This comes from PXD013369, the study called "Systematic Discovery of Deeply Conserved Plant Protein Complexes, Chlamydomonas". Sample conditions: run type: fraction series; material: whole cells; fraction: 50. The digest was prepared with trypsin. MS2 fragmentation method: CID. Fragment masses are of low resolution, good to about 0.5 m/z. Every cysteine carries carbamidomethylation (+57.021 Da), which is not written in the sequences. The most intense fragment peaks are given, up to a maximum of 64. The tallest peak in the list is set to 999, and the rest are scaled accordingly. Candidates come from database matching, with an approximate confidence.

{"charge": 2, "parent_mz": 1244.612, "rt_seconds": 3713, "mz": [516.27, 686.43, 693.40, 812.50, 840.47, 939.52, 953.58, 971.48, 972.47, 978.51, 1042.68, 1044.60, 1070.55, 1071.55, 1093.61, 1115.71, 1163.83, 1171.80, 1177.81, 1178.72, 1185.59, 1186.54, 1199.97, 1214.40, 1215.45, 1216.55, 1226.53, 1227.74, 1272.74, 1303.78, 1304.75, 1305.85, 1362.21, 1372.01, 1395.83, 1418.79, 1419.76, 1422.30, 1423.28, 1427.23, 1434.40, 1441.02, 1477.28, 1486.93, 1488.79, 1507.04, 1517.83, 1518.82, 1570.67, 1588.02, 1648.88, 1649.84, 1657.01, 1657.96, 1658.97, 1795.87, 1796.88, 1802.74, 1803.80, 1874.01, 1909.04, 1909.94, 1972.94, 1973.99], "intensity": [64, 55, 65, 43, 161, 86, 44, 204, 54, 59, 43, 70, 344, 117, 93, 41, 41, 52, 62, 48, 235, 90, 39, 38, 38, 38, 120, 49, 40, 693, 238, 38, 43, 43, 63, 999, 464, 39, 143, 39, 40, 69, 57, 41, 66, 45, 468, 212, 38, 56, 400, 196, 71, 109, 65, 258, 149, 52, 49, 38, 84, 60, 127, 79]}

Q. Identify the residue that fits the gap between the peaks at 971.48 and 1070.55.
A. The residue mass of valine (V) is 99.07, which matches the gap of 99.07.

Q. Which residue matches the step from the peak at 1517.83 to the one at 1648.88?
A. The step is 131.05; methionine (M) has residue mass 131.04 and matches it.

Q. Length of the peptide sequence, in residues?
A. Its length is 21 residues.

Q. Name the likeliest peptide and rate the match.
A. MGYEVLFMVDPIDEYAVQQLK, probability 99%

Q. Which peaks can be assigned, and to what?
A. 516.27 y4; 686.43 y6; 978.51 y8; 1093.61 y9; 1303.78 y11; 1418.79 y12; 1517.83 y13; 1648.88 y14; 1795.87 y15; 1909.04 y16; 693.40 b6; 840.47 b7; 971.48 b8; 1070.55 b9; 1185.59 b10; 1395.83 b12; 1802.74 b15; 1874.01 b16; 1972.94 b17; 953.58 b8-18; 812.50 a7; 1042.68 a9; 972.47 b8 isotope; 1071.55 b9 isotope; 1186.54 b10 isotope; 1304.75 y11 isotope; 1419.76 y12 isotope; 1518.82 y13 isotope; 1649.84 y14 isotope; 1796.88 y15 isotope; 1803.80 b15 isotope; 1909.94 y16 isotope; 1973.99 b17 isotope

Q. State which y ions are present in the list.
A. y4, y6, y8, y9, y11, y12, y13, y14, y15 and y16.

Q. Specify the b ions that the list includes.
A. b6, b7, b8, b9, b10, b12, b15, b16 and b17.